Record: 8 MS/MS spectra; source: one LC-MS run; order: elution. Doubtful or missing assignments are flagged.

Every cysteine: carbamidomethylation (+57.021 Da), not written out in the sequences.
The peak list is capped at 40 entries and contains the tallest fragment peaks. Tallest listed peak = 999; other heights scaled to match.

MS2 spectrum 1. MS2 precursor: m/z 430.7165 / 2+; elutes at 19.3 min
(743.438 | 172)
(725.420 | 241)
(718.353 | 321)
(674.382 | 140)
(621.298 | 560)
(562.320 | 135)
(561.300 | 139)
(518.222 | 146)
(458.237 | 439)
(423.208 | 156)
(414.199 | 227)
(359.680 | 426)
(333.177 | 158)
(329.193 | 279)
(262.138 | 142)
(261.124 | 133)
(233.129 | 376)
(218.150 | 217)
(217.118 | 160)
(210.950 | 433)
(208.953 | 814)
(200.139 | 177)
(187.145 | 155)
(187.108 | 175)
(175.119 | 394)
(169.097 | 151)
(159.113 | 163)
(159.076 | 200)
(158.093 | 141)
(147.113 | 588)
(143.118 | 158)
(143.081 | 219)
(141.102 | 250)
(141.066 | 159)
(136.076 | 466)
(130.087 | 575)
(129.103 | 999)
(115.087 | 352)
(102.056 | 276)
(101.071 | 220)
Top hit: AAPYEGPR
Match confidence: very high, 99%
Lower-ranked matches: nothing close
Mods: none
Theoretical neutral mass: 859.4188 Da
Matched intensity: 33%
Bonds covered: 5 of 7
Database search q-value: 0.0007
Organism: Chlorella vulgaris
Neutral mass: 859.418 Da
Ion assignments: y5 621.298; Y immonium 136.076; y4 458.237; y6 2+ 359.680; y1 175.119; a2 115.087; y6 718.353; y3 329.193; E immonium 102.056; b2 143.081; y1-NH3 158.093

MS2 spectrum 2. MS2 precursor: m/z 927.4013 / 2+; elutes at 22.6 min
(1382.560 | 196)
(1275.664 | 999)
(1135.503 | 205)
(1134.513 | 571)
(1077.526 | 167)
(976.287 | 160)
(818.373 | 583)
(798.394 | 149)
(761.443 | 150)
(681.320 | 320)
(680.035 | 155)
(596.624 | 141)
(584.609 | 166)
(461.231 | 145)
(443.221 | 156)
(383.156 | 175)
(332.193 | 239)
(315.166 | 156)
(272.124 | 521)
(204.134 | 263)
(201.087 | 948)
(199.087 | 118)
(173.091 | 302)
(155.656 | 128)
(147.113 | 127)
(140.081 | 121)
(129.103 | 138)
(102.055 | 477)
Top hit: EAAEATM(+15.99)GSATHGYEQGK
Match confidence: very high, 99%
Lower-ranked matches: nothing close
Mods: oxidation on M7
Theoretical neutral mass: 1852.7898 Da
Matched intensity: 64%
Bonds covered: 9 of 17
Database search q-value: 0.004
Organism: Chlorella vulgaris
Neutral mass: 1852.788 Da
Ion assignments: b2 201.087; y7 818.373; y11 1134.513; b3 272.124; a1 102.055; y6 681.320; a2 173.091; y2 204.134; y3 332.193; b4-H2O 383.156; y3-NH3 315.166; y4-H2O 443.221; y4 461.231; y1-H2O 129.103; y1 147.113

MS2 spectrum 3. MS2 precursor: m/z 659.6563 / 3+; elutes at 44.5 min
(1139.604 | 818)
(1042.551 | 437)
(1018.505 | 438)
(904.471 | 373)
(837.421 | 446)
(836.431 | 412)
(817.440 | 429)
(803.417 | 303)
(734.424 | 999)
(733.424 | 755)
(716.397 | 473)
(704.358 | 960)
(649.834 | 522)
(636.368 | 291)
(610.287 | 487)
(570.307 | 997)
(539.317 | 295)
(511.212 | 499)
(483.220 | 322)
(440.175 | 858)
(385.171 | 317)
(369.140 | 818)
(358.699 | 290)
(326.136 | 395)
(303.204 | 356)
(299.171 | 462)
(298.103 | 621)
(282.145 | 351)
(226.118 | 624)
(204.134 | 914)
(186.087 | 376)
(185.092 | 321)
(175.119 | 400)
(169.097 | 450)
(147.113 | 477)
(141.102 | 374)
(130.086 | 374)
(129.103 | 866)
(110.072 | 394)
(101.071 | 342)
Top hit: (+42.01)-ADPAGPSEAPPAASPETNKK
Match confidence: high, 90%
Lower-ranked matches: nothing close
Mods: acetylation on the N-terminus
Theoretical neutral mass: 1975.9487 Da
Matched intensity: 31%
Bonds covered: 6 of 19
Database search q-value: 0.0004
Organism: Chlorella vulgaris
Neutral mass: 1975.947 Da
Ion assignments: y11 2+ 570.307; y1-H2O 129.103; y11 1139.604; int. PAG 226.118; y1 147.113; y6 716.397; y10 1042.551; b3 326.136; y1-NH3 130.086; int. PSEA 385.171; y7 803.417; y6 2+ 358.699

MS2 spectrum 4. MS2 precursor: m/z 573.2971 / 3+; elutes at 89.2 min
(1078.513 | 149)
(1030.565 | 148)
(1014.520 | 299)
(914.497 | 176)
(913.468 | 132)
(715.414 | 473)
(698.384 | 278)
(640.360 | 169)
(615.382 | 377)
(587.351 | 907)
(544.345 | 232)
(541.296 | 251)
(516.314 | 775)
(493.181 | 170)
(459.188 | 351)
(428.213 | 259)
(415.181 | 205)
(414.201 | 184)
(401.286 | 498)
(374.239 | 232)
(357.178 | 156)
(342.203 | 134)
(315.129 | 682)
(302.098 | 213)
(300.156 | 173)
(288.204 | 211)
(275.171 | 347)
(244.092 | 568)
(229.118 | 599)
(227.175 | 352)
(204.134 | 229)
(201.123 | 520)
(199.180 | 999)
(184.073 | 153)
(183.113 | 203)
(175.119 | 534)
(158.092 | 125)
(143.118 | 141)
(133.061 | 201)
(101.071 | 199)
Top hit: ILDQAVTDM(+15.99)QADLIR
Match confidence: very high, 99%
Lower-ranked matches: nothing close
Mods: oxidation on M9
Theoretical neutral mass: 1716.8716 Da
Matched intensity: 76%
Bonds covered: 10 of 14
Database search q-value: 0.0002
Organism: Chlorella vulgaris
Neutral mass: 1716.869 Da
Ion assignments: a2 199.180; y5 587.351; y4 516.314; int. DQA 315.129; int. LD 229.118; int. DQ 244.092; y1 175.119; int. VT 201.123; y3 401.286; y6 715.414; b2 227.175; y9-CH4SO 1014.520; y6-NH3 698.384; int. LDQA 428.213; b5 541.296; y2 288.204; int. VT-H2O 183.113; Q immonium 101.071; int. DQAV 414.201; int. ADL 300.156; b6 640.360; int. LDQ 357.178; y9 1078.513; b3 342.203; y8-CH4SO 913.468; y1-NH3 158.092

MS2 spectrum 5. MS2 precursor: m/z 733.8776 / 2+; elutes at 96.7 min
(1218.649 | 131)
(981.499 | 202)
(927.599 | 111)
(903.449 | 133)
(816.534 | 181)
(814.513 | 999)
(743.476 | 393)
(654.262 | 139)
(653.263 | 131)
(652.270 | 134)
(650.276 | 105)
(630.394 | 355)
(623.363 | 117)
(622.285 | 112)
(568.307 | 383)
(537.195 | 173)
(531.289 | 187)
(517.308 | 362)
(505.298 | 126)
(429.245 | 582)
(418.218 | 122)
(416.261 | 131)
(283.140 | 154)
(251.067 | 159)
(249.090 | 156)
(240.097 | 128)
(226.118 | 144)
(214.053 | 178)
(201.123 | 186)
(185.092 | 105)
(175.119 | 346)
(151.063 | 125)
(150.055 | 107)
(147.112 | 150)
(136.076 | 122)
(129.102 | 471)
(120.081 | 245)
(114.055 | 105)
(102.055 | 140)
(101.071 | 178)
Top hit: TM(+15.99)SADDVLLSLSAK
Match confidence: low, 60%
Lower-ranked matches: another sequence or form - low, 40%
Neutral mass: 1465.741 Da
Ion assignments: y1-H2O 129.102; y2-NH3 201.123; b2 249.090; y1 147.112; y12 1218.649; y5 505.298; b2-CH4SO 185.092

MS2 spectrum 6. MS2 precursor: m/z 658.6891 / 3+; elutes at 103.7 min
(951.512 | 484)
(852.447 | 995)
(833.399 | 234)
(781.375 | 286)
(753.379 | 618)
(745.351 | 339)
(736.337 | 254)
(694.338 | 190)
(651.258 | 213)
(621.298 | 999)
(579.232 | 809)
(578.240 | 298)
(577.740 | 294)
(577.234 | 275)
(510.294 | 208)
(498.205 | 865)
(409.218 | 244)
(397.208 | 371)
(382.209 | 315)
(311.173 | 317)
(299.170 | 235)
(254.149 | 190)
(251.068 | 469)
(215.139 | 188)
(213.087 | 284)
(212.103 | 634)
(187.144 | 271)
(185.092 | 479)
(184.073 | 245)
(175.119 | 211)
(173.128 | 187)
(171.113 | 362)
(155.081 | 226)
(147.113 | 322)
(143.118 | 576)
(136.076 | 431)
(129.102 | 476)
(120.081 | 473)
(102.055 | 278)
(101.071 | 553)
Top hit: AVQTIEAPNVVVNELSYK
Match confidence: high, 90%
Lower-ranked matches: nothing close
Mods: none
Theoretical neutral mass: 1973.0470 Da
Matched intensity: 42%
Bonds covered: 8 of 17
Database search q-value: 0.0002
Organism: Chlorella vulgaris
Neutral mass: 1973.045 Da
Ion assignments: y7 852.447; y6 753.379; a2 143.118; Q immonium 101.071; y8 951.512; y1-H2O 129.102; Y immonium 136.076; y3 397.208; b2 171.113; y1 147.113; int. PNV 311.173; b4-H2O 382.209; E immonium 102.055; b3 299.170; y4 510.294

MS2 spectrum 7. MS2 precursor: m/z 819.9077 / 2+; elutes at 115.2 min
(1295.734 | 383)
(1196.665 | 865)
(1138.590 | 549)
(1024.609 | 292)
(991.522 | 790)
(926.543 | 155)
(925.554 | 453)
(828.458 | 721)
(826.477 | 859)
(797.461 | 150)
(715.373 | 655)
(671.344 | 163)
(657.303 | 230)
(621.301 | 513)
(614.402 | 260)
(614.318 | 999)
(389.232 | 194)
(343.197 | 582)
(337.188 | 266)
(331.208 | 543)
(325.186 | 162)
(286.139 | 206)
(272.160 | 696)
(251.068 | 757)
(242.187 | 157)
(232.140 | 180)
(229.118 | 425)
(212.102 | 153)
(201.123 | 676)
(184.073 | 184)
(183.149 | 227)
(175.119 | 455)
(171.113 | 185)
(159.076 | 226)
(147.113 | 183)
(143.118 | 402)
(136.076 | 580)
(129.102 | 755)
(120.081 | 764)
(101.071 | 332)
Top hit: DLGSQFYLTPADVGR
Match confidence: very high, 99%
Lower-ranked matches: nothing close
Mods: none
Theoretical neutral mass: 1637.8049 Da
Matched intensity: 43%
Bonds covered: 9 of 14
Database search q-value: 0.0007
Organism: Chlorella vulgaris
Neutral mass: 1637.801 Da
Ion assignments: y9 991.522; F immonium 120.081; y8 828.458; a2 201.123; y7 715.373; Y immonium 136.076; y10 1138.590; y3 331.208; y1 175.119; b2 229.118; int. LG-CO 143.118; Q immonium 101.071; b3 286.139; int. LG 171.113; y2 232.140

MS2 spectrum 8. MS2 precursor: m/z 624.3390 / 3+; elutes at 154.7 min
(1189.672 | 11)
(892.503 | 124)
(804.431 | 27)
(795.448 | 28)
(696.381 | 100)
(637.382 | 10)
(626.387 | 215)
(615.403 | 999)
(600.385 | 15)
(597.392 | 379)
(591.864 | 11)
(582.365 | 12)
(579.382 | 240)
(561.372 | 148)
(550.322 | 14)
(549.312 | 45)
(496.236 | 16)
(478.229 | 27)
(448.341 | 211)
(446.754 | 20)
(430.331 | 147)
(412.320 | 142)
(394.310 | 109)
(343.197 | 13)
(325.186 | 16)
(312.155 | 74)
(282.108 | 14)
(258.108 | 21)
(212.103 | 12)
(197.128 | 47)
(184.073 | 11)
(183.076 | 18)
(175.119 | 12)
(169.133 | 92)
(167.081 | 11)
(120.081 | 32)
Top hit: EAGLPVDPSIPVFGFIGR
Match confidence: high, 90%
Lower-ranked matches: nothing close
Mods: none
Theoretical neutral mass: 1869.9989 Da
Matched intensity: 12%
Bonds covered: 7 of 17
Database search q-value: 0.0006
Organism: Chlorella vulgaris
Neutral mass: 1869.995 Da
Ion assignments: y8 892.503; y6 696.381; y5 549.312; F immonium 120.081; y7 795.448; b3 258.108; y8 2+ 446.754; b2-H2O 183.076; y1 175.119; y11 1189.672

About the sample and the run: organism=Chlorella vulgaris. Pellets bead-homogenised in TRIS/NaCl/TCEP buffer with CHAPS rinse; acetone precipitation, TCEP reduction, iodoacetamide alkylation, trypsin digestion, C18 stage-tip desalting; nano-LC reversed-phase C18 245 min gradient on Q Exactive, DDA Top10 HCD, label-free. Sample conditions: material: whole cells; treatment: spark discharge; extract: pellet; time: directly processed. Cleaved with trypsin. Fragment spectra were generated by HCD and measured on Q Exactive.